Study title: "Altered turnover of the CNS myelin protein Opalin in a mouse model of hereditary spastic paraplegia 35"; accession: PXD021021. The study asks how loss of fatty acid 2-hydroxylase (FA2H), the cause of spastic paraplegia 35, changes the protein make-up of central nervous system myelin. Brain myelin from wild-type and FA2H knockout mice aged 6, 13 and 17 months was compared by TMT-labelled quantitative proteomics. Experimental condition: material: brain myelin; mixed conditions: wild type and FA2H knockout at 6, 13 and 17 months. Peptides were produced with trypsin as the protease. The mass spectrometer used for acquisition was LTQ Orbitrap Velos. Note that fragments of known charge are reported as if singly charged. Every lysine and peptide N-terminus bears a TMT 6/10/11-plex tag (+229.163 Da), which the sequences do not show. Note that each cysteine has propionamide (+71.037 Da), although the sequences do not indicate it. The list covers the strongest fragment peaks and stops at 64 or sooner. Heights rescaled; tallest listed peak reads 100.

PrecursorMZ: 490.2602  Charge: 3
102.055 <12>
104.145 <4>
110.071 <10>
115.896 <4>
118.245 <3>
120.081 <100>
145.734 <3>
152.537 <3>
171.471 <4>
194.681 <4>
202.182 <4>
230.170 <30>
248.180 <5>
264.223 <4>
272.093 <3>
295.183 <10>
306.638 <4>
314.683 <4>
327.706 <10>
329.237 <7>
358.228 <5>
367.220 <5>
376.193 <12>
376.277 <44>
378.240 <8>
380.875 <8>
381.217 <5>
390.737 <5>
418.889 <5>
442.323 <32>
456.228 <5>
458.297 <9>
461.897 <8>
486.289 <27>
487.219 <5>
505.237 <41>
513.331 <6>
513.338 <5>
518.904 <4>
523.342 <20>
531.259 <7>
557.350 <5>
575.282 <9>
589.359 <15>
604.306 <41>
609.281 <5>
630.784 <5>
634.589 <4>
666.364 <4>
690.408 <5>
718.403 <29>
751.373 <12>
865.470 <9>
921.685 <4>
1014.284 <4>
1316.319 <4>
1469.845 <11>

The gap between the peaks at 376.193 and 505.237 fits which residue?
The step is 129.044; glutamate (E) has residue mass 129.043 and matches it.

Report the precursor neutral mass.
The expression (m/z − 1.00728) × 3 evaluates to 1467.759 Da.

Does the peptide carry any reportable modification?
Yes: oxidation on M3.

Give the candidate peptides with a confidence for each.
  VLM(+15.99)EFVENSR, near certain, 99%

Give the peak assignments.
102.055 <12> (imm E)
104.145 <4> (n/a)
110.071 <10> (n/a)
115.896 <4> (n/a)
118.245 <3> (n/a)
120.081 <100> (imm F)
145.734 <3> (n/a)
152.537 <3> (n/a)
171.471 <4> (n/a)
194.681 <4> (n/a)
202.182 <4> (n/a)
230.170 <30> (whole tag)
248.180 <5> (n/a)
264.223 <4> (n/a)
272.093 <3> (n/a)
295.183 <10> (n/a)
306.638 <4> (n/a)
314.683 <4> (n/a)
327.706 <10> (n/a)
329.237 <7> (b_1)
358.228 <5> (n/a)
367.220 <5> (n/a)
376.193 <12> (y_3)
376.277 <44> (n/a)
378.240 <8> (n/a)
380.875 <8> (n/a)
381.217 <5> (n/a)
390.737 <5> (n/a)
418.889 <5> (n/a)
442.323 <32> (b_2)
456.228 <5> (n/a)
458.297 <9> (n/a)
461.897 <8> (n/a)
486.289 <27> (n/a)
487.219 <5> (n/a)
505.237 <41> (y_4)
513.331 <6> (n/a)
513.338 <5> (n/a)
518.904 <4> (n/a)
523.342 <20> (n/a)
531.259 <7> (n/a)
557.350 <5> (n/a)
575.282 <9> (n/a)
589.359 <15> (b_3)
604.306 <41> (y_5)
609.281 <5> (n/a)
630.784 <5> (n/a)
634.589 <4> (n/a)
666.364 <4> (n/a)
690.408 <5> (a_4)
718.403 <29> (b_4)
751.373 <12> (y_6)
865.470 <9> (b_5)
921.685 <4> (n/a)
1014.284 <4> (n/a)
1316.319 <4> (n/a)
1469.845 <11> (n/a)